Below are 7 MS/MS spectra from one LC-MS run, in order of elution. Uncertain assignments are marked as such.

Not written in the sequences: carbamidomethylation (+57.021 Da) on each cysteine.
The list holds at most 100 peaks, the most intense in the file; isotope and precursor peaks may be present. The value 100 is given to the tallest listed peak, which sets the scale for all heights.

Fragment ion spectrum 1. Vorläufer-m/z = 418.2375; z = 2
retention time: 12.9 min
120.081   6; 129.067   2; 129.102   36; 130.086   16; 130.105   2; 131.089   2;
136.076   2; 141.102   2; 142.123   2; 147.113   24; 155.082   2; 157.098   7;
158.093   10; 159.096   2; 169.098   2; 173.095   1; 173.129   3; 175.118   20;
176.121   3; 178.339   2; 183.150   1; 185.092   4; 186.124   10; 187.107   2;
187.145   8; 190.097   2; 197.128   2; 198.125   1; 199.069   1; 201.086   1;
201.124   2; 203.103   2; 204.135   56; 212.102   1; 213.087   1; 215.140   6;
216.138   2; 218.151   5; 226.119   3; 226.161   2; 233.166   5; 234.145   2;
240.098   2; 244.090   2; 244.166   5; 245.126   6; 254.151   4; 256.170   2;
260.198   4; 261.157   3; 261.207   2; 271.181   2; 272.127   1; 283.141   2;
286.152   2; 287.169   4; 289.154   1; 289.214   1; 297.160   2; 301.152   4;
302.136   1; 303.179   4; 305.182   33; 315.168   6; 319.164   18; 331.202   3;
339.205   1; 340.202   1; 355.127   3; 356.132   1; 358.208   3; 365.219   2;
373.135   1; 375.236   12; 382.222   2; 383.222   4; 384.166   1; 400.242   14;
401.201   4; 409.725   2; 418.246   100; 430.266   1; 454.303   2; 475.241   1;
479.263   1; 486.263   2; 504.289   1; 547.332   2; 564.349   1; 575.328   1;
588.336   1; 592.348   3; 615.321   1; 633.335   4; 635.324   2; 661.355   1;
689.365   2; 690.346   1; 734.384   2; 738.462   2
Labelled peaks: none made
Proposed sequence: unassigned

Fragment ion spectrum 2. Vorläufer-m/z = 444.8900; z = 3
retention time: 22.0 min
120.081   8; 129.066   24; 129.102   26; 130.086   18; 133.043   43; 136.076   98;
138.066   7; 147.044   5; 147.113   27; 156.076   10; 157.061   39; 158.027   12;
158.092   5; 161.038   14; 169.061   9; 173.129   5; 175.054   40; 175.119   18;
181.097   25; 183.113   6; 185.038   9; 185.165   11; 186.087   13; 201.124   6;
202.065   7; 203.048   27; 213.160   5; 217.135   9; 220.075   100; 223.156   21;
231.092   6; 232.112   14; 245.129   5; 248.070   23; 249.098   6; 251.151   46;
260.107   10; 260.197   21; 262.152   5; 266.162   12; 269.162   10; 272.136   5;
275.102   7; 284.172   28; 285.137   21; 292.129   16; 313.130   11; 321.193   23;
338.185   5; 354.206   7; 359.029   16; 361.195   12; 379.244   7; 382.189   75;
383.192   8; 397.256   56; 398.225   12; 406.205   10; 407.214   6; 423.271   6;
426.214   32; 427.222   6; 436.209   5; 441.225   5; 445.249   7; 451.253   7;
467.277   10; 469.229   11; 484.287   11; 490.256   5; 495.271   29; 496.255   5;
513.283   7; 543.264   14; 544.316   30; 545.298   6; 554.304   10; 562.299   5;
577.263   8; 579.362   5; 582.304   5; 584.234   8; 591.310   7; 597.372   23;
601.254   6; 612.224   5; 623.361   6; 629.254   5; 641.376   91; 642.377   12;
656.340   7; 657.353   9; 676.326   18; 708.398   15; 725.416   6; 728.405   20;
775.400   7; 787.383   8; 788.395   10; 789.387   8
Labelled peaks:
175.119 y1
513.283 y5
641.376 y6
321.193 y6^2+
728.405 y7
158.092 y1-17
495.271 y5-18
496.255 y5-17
623.361 y6-18
642.377 y6 M+1
Proposed sequence: QSM[+15.9949]ELSKGPSPR (confidence 25%) / anything else (confidence 75%)

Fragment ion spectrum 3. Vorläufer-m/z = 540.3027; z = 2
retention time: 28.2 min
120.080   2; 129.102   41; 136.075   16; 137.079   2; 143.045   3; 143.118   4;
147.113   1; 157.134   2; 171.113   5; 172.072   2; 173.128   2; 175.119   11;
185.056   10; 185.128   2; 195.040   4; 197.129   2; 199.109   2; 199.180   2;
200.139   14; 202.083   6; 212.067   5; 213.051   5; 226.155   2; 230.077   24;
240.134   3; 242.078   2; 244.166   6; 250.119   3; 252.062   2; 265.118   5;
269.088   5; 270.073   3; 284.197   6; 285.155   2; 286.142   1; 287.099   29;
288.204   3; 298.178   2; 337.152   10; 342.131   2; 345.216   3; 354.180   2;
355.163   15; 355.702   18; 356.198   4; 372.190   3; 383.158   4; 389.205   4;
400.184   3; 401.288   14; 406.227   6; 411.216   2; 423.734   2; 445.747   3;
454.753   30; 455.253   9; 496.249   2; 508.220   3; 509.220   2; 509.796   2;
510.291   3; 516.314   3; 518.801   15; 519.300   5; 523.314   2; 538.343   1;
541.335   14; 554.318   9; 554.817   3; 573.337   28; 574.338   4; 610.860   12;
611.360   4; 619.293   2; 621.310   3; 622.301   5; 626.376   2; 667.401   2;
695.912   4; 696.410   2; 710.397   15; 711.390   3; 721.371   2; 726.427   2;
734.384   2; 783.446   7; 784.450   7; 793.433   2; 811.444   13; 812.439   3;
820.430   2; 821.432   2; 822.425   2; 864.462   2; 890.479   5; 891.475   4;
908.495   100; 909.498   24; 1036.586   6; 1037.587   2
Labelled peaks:
175.119 y1
573.337 y5
710.397 y6
355.702 y6^2+
226.155 b2
574.338 y5 M+1
Proposed sequence: KPGSHTPISR (confidence 35%) / anything else (confidence 65%)
Probable second peptide in the scan: DNGLLAKPTHGDIIR (3+, m/z 540.63): b2 230.077, b3 287.099, y2 288.204, b4 400.184, y3 401.288, y4 516.314, y7 811.444, y8 908.495, y9 1036.586

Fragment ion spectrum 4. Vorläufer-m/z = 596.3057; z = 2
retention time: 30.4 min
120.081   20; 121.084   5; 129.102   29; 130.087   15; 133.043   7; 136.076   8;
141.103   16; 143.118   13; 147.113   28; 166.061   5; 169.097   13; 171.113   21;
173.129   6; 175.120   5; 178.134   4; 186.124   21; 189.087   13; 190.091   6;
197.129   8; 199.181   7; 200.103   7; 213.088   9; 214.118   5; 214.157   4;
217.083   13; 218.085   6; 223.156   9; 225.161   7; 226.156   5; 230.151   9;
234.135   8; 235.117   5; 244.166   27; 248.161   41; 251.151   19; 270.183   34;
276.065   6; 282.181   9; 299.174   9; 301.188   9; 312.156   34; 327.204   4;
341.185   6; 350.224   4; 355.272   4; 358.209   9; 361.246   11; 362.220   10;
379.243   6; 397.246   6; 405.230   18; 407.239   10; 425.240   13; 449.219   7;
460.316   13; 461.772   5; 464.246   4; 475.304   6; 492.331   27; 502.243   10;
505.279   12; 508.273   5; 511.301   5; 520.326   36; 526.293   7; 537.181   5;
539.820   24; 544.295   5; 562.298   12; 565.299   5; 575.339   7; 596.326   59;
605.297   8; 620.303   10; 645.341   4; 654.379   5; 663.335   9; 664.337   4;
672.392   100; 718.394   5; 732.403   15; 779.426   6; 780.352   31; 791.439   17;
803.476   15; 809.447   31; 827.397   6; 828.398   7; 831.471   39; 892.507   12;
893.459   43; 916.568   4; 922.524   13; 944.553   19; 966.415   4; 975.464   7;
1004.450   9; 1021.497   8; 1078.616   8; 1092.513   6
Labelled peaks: none made
Proposed sequence: none found
Some peaks fit a peptide that may have been co-isolated: VAQLCDFNPK (2+, m/z 596.30): y1 147.113, b2 171.113, y2 244.166, b3 299.174, y3 358.209, y4 505.279, y5 620.303, y9 1092.513

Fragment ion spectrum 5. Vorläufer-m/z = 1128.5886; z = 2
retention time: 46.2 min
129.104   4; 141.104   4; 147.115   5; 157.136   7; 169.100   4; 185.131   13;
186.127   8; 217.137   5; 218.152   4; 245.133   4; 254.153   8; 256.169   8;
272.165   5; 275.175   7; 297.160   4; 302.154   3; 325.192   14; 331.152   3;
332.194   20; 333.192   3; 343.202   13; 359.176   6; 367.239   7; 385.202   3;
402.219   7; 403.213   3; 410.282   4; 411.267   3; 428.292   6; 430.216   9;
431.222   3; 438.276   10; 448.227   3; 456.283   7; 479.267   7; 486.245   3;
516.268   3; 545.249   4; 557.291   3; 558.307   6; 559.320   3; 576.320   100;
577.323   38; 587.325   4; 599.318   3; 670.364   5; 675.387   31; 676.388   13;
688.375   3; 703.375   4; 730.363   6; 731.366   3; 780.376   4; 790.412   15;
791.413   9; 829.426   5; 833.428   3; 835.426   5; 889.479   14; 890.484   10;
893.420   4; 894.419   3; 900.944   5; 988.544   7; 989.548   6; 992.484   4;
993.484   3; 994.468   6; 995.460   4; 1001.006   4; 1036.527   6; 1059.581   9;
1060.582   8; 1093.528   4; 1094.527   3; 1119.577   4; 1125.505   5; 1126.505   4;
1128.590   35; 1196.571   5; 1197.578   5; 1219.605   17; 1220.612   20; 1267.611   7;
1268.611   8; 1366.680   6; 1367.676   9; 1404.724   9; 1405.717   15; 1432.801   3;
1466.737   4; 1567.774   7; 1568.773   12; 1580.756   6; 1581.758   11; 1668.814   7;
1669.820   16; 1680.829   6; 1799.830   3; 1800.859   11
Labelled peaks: none made
Proposed sequence: no reliable match

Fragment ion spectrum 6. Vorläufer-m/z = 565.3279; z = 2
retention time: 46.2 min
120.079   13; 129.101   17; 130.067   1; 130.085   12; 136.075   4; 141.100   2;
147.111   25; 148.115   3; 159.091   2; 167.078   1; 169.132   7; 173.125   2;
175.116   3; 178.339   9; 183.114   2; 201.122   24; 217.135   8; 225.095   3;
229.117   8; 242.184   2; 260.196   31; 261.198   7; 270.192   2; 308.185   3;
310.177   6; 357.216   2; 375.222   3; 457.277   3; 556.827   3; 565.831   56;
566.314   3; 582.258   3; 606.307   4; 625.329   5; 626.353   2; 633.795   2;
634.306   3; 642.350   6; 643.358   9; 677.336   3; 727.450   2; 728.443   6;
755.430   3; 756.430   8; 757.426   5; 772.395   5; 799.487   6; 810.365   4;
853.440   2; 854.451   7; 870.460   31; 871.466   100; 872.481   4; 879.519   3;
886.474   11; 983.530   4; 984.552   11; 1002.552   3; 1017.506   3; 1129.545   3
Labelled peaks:
147.111 y1
260.196 y2
375.222 y3
270.192 b2
642.350 b4
755.430 b5
870.460 b6
983.530 b7
129.101 y1-18
130.085 y1-17
242.184 y2-18
357.216 y3-18
625.329 b4-17
853.440 b6-17
159.091 W immonium
148.115 y1 M+1
261.198 y2 M+1
Proposed sequence: RLWWLDLK (confidence 80%) / anything else (confidence 20%)

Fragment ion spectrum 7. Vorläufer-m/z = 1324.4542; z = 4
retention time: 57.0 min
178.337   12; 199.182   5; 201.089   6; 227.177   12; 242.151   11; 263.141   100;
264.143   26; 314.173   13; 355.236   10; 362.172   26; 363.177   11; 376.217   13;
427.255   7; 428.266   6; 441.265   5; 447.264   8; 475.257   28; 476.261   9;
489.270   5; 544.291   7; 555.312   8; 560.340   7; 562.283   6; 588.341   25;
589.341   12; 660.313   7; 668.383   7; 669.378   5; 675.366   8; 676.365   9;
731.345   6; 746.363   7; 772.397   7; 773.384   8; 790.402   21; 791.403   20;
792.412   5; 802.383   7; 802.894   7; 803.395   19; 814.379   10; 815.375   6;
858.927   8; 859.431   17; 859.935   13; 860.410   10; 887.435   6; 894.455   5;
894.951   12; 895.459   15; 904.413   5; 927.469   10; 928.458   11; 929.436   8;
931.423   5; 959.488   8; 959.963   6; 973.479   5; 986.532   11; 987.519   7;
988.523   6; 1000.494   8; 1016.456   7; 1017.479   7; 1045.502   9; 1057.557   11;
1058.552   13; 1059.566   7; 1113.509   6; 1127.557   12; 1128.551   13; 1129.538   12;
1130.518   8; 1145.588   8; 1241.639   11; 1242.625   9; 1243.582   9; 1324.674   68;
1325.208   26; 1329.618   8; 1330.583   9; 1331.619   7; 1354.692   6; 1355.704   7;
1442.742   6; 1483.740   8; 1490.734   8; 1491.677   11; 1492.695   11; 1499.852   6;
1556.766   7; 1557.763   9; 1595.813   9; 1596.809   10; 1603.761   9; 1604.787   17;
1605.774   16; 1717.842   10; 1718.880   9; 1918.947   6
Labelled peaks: none made
Proposed sequence: no confident match

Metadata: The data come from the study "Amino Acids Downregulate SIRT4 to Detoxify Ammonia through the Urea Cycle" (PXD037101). The sample originates from Mus musculus. The sample: material: liver; extract: carbamyl-lysine peptide immunoenrichment. Proteolytic enzyme: trypsin. Note that the data were acquired on Orbitrap Fusion Lumos with HCD fragmentation.